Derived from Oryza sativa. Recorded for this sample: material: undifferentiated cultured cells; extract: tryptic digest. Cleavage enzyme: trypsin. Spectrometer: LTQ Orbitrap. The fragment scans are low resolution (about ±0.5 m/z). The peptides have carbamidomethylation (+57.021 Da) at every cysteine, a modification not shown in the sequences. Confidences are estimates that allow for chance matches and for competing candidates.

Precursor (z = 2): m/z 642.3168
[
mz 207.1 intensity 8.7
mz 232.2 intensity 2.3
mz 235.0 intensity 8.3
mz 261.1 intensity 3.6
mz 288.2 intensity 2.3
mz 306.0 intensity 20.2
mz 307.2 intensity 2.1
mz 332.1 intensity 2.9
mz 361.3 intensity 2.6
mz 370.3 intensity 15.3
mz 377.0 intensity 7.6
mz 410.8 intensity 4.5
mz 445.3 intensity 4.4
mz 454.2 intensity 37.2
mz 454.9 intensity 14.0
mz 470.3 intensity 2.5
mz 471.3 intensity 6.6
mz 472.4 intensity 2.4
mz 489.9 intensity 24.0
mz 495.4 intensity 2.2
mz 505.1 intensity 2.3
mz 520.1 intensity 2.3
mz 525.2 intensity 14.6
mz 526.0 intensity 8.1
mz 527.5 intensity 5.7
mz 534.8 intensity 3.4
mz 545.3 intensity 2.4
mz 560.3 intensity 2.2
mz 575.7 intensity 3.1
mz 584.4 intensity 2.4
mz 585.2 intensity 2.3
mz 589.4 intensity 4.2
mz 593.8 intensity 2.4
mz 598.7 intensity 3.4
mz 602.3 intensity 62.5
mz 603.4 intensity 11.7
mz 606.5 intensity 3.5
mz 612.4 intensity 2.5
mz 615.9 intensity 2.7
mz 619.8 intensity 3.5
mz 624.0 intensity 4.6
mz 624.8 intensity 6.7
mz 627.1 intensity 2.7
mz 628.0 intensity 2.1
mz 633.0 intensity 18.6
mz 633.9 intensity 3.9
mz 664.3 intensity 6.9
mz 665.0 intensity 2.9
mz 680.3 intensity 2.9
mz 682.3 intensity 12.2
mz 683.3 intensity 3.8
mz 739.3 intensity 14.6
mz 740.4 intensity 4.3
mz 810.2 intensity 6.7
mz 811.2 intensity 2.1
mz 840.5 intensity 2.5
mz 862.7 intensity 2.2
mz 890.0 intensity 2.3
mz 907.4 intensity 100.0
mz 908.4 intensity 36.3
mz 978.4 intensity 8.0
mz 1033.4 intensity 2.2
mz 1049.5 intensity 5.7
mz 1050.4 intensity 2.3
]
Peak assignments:
ion	m/z
a_2	207.1
y_2	232.2
b_2	235.0
b_3	306.0
y_6^2+	370.3
y_8^2+	454.2
y_9^2+	489.9
y_4	505.1
y_10^2+	525.2
b_6	545.3
y_5	602.3
y_5 iso1	603.4
prec-H2O^2+	633.0
b_7-H2O	664.3
b_7	682.3
b_7 iso1	683.3
y_6	739.3
y_6 iso1	740.4
y_7	810.2
y_7 iso1	811.2
y_8	907.4
y_8 iso1	908.4
y_9	978.4
y_10	1049.5
y_10 iso1	1050.4
Sequences that fit:
1) SFAAPAHPWSGR (prob. 0.99)
Modifications: none
Theoretical neutral mass: 1282.6207 Da
Mass error: -1.3 ppm
Intensity explained: 75%
Bond coverage: 8 of 11
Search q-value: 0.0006
Protein: Os01g0839900 protein (Os01g0839900, A0A8J8Y991)
Residues: 66-77